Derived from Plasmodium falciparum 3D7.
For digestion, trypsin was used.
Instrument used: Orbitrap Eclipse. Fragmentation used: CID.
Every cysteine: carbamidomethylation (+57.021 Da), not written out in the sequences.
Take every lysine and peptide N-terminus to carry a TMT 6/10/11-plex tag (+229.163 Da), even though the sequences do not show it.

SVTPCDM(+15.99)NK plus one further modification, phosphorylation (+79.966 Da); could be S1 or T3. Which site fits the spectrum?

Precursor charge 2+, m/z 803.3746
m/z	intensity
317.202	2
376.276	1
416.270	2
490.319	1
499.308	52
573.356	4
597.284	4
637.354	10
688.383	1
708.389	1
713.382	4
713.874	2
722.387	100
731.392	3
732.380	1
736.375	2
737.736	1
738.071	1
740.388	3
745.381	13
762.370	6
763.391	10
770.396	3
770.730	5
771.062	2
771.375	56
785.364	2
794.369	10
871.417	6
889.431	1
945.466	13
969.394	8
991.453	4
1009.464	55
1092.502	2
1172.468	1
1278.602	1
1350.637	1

The peptide is SVT(+79.97)PCDM(+15.99)NK; the site is T3. b(1) at 317.202 and b(2) at 416.270 can be matched with the modification on T3, but not with it on S1.

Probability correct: 99%
Fragment matches:
- y(1), 376.276
- y(2), 490.319
- y(3), 637.354
- y(6), 1009.464
- b(1), 317.202
- b(2), 416.270
- b(3), 597.284
- b(6), 969.394
- y(3)-CH4SO, 573.356
- y(4)-CH4SO, 688.383
- y(6)-CH4SO, 945.466
- y(6)-H2O, 991.453
- y(7)-H3PO4, 1092.502
- y(7)-H2O, 1172.468
- b(3)-H3PO4, 499.308
- b(6)-H3PO4, 871.417
- prec-CH4SO^2+, 771.375
- prec-H2O^2+, 794.369